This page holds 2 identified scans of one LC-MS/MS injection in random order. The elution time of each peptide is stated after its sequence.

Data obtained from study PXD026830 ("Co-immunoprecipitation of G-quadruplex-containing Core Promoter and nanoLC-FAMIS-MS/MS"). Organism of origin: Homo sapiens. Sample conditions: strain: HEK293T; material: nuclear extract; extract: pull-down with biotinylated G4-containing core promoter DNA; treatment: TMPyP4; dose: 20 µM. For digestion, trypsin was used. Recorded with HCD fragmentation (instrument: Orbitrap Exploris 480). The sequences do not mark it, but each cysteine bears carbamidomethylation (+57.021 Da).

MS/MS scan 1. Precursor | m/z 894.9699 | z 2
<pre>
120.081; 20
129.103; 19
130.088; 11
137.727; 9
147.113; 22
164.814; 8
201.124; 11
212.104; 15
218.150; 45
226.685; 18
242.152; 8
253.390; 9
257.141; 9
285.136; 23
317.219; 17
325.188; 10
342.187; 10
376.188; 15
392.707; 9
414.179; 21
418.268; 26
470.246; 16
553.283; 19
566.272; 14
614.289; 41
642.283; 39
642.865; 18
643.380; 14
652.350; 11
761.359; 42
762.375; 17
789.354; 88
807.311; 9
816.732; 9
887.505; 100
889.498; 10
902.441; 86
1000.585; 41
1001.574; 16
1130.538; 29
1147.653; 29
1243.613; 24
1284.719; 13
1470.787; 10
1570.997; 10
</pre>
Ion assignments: 120.081 F immonium, 129.103 y1-18, 130.088 y1-17, 147.113 y1, 201.124 a2, 218.150 y2, 242.152 int(LQ), 257.141 int(HF-28), 285.136 int(HF), 317.219 y3, 342.187 int(LPM), 376.188 b3, 414.179 int(FEH), 418.268 y4, 470.246 int(PMLQ), 642.283 b5, 642.865 y11^2, 761.359 a6, 789.354 b6, 887.505 y8, 902.441 b7, 1000.585 y9, 1130.538 b9, 1147.653 y10, 1243.613 b10, 1284.719 y11
Top candidate: LDFEHFLPMLQTVAK
Match confidence: confident, 99%
Next best: none
Elution time: 158.1 minutes

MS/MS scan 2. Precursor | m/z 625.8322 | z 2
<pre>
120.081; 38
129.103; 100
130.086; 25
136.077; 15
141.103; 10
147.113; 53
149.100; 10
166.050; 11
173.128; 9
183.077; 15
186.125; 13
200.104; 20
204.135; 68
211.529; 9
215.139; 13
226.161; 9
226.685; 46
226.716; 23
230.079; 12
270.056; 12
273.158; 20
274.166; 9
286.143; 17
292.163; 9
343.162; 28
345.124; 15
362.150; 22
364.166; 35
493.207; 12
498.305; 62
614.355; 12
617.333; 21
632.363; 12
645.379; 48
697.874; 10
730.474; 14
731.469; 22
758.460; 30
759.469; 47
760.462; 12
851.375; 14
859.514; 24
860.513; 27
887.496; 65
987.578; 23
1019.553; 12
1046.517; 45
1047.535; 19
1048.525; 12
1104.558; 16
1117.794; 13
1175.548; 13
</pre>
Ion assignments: 120.081 F immonium, 129.103 y1-18, 130.086 y1-17, 147.113 y1, 186.125 y2-18, 204.135 y2, 364.166 y3, 493.207 y4, 498.305 b4, 645.379 b5, 758.460 b6, 851.375 y7-17, 887.496 b7, 1047.535 b8, 1104.558 b9
Top candidate: RLIDFLECGK
Match confidence: confident, 99%
Next best: none
Elution time: 83.6 minutes